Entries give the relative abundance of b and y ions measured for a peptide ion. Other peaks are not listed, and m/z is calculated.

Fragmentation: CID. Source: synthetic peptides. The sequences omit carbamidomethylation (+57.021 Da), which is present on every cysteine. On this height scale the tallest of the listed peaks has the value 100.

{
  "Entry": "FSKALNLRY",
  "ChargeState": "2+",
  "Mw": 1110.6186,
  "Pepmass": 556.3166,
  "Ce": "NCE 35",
  "peakList": [[182.081,4,"y1"],[235.108,4,"b2"],[338.182,6,"y2"],[363.203,8,"b3"],[375.219,2,"y6++"],[434.240,22,"b4"],[439.266,84,"y7++"],[451.266,15,"y3"],[465.780,60,"b8++"],[482.782,37,"y8++"],[547.324,44,"b5"],[565.309,29,"y4"],[661.367,3,"b6"],[678.393,67,"y5"],[749.430,100,"y6"],[774.451,2,"b7"],[877.525,11,"y7"],[930.552,4,"b8"],[964.557,3,"y8"]]
}

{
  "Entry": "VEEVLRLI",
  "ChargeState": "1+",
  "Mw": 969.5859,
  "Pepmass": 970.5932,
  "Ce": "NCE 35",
  "peakList": [[358.161,9,"b3"],[401.287,2,"y3"],[457.229,7,"b4"],[514.371,3,"y4"],[570.313,4,"b5"],[613.440,40,"y5"],[726.414,67,"b6"],[742.482,100,"y6"],[839.499,36,"b7"],[871.525,3,"y7"]]
}

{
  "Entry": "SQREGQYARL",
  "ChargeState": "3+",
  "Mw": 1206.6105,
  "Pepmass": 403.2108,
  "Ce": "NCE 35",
  "peakList": [[186.603,3,"b3++"],[216.098,14,"b2"],[251.124,4,"b4++"],[261.655,17,"y4++"],[279.635,9,"b5++"],[288.203,31,"y2"],[325.685,28,"y5++"],[343.664,26,"b6++"],[354.195,6,"y6++"],[359.240,57,"y3"],[372.199,6,"b3"],[418.717,2,"y7++"],[425.196,7,"b7++"],[460.715,3,"b8++"],[496.767,91,"y8++"],[501.242,5,"b4"],[522.303,100,"y4"],[538.765,9,"b9++"],[558.263,9,"b5"],[560.797,10,"y9++"],[650.362,4,"y5"],[686.322,10,"b6"],[707.383,1,"y6"]]
}

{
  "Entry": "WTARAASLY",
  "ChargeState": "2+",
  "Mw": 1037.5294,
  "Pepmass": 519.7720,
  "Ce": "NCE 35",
  "peakList": [[182.081,39,"y1"],[288.134,9,"b2"],[295.165,13,"y2"],[329.177,1,"b6++"],[340.690,3,"y6++"],[359.171,3,"b3"],[372.693,2,"b7++"],[376.208,1,"y7++"],[382.197,9,"y3"],[426.732,1,"y8++"],[429.235,29,"b8++"],[453.234,5,"y4"],[586.310,5,"b5"],[657.347,39,"b6"],[680.373,9,"y6"],[744.379,25,"b7"],[751.410,36,"y7"],[852.457,7,"y8"],[857.463,100,"b8"]]
}

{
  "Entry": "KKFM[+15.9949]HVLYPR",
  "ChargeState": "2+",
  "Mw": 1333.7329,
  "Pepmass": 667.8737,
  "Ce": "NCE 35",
  "peakList": [[257.197,6,"b2"],[272.172,11,"y2"],[435.235,19,"y3"],[539.779,14,"y8++"],[548.319,25,"y4"],[551.301,6,"b4"],[580.818,3,"b9++"],[603.826,100,"y9++"],[647.388,19,"y5"],[784.446,22,"y6"],[787.428,6,"b6"],[900.512,11,"b7"],[931.482,8,"y7"],[1063.576,11,"b8"],[1078.550,25,"y8"],[1160.629,3,"b9"]]
}

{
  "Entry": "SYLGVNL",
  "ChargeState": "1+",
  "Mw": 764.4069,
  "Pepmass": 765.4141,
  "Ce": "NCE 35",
  "peakList": [[246.145,6,"y2"],[251.103,2,"b2"],[345.213,7,"y3"],[364.187,5,"b3"],[402.235,13,"y4"],[421.208,12,"b4"],[515.319,57,"y5"],[520.277,100,"b5"],[634.320,32,"b6"]]
}

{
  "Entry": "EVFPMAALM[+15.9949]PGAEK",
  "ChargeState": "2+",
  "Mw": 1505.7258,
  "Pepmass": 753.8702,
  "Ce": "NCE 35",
  "peakList": [[229.118,2,"b2"],[276.155,2,"y2"],[347.193,2,"y3"],[376.187,6,"b3"],[404.214,2,"y4"],[452.234,2,"y9++"],[473.239,1,"b4"],[501.267,55,"y5"],[566.280,100,"y11++"],[604.280,4,"b5"],[639.815,82,"y12++"],[648.302,22,"y6"],[675.317,10,"b6"],[689.349,7,"y13++"],[746.354,26,"b7"],[761.386,14,"y7"],[832.423,21,"y8"],[859.438,13,"b8"],[903.460,11,"y9"],[1006.474,27,"b9"],[1034.501,4,"y10"],[1131.554,40,"y11"],[1231.585,5,"b12"],[1278.622,4,"y12"],[1360.628,5,"b13"]]
}

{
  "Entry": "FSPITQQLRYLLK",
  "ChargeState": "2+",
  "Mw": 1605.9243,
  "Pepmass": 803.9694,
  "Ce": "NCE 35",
  "peakList": [[260.197,4,"y2"],[373.281,2,"y3"],[536.344,8,"y4"],[546.292,2,"b5"],[581.851,5,"y9++"],[617.833,4,"b10++"],[638.393,2,"y10++"],[674.351,9,"b6"],[686.919,100,"y11++"],[692.445,11,"y5"],[730.917,15,"b12++"],[915.493,3,"b8"],[933.588,9,"y7"],[1061.647,9,"y8"],[1071.595,9,"b9"],[1162.694,17,"y9"],[1234.658,5,"b10"],[1275.778,2,"y10"],[1347.742,16,"b11"],[1372.831,4,"y11"],[1460.826,15,"b12"]]
}

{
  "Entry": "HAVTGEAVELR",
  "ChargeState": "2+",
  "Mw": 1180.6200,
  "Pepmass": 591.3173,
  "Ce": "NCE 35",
  "peakList": [[175.119,3,"y1"],[209.103,54,"b2"],[288.203,32,"y2"],[308.172,21,"b3"],[409.219,7,"b4"],[417.246,8,"y3"],[437.735,1,"y8++"],[447.719,1,"b9++"],[466.241,2,"b5"],[504.261,1,"b10++"],[516.314,8,"y4"],[587.351,2,"y5"],[666.321,5,"b7"],[716.394,6,"y6"],[765.389,8,"b8"],[773.415,31,"y7"],[874.463,84,"y8"],[894.432,21,"b9"],[973.531,100,"y9"],[1007.516,3,"b10"],[1044.568,28,"y10"]]
}